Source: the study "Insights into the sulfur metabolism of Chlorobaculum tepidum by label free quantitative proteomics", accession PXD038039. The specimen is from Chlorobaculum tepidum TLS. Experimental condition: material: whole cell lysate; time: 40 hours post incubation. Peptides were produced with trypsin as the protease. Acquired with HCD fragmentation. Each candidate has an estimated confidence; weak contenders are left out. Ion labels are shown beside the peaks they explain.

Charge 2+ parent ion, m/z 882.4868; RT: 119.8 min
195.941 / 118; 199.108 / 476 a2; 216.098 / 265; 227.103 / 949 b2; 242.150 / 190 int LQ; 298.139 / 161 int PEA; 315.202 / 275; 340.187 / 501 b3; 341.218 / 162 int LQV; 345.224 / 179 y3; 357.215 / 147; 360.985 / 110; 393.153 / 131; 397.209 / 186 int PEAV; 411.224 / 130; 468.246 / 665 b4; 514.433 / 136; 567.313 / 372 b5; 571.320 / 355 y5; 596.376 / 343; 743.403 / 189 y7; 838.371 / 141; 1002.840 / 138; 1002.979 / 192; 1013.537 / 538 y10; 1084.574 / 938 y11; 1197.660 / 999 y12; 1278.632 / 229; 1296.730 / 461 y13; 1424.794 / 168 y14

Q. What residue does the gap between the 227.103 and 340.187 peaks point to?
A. A difference of 113.084 is observed; it matches leucine or isoleucine (L/I), residue mass 113.084.

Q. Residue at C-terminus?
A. That is arginine (R).

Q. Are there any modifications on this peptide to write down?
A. No, nothing to report.

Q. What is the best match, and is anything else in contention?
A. PELQVIAGNVATPEAVR
Confidence: very high
Alternative assignments: nothing close

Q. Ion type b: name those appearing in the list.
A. b2, b3, b4 and b5.

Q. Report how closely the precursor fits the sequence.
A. The deviation from the calculated m/z of 882.4862 is +0.7 ppm.

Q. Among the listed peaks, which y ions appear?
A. y3, y5, y7, y10, y11, y12, y13 and y14.

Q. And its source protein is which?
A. Inosine-5'-monophosphate dehydrogenase (guaB, Q8KCW4), residues 272 to 288.